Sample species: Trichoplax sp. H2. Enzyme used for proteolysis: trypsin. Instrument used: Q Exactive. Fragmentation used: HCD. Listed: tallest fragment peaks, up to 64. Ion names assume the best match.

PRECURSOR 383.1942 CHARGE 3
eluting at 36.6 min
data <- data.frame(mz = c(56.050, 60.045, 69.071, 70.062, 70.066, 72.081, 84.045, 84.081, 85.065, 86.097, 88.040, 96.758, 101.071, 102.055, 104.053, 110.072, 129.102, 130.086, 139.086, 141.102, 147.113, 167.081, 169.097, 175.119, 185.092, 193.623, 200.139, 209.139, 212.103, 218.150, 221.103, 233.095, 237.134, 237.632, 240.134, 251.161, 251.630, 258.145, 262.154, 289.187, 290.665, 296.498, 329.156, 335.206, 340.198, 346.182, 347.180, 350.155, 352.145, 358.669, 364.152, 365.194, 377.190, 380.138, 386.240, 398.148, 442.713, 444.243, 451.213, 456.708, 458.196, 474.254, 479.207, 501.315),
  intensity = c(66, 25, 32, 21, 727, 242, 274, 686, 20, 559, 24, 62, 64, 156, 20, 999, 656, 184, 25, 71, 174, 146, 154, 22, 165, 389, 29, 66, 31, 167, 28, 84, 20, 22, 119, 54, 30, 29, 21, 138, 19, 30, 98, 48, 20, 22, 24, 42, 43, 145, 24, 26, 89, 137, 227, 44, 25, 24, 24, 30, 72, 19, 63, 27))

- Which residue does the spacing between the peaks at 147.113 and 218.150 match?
  The gap equals 71.037 and corresponds to alanine (A), which has a residue mass of 71.037.

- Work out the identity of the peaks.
  imm P (70.066) | imm V (72.081) | imm E-H2O (84.045) | imm K-NH3 (84.081) | imm Q (101.071) | a1+ (102.055) | imm M (104.053) | imm H (110.072) | y1-H2O+ (129.102) | y1-NH3+ (130.086) | internal PA-CO (141.102) | y1+ (147.113) | internal PA (169.097) | y4++ (193.623) | y2-H2O+ (200.139) | internal HV-CO (209.139) | y2+ (218.150) | a2+ (233.095) | internal HV (237.134) | internal PAA (240.134) | y5++ (262.154) | y3+ (289.187) | y8+++ (296.498) | internal HVQ (365.194) | p-H2O+++ (377.190) | b3-H2O+ (380.138) | y4+ (386.240) | b3+ (398.148) | y8++ (444.243) | b8-H2O++ (456.708) | b4-H2O+ (479.207)

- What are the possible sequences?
  * EMHVQHPAAK (0.99)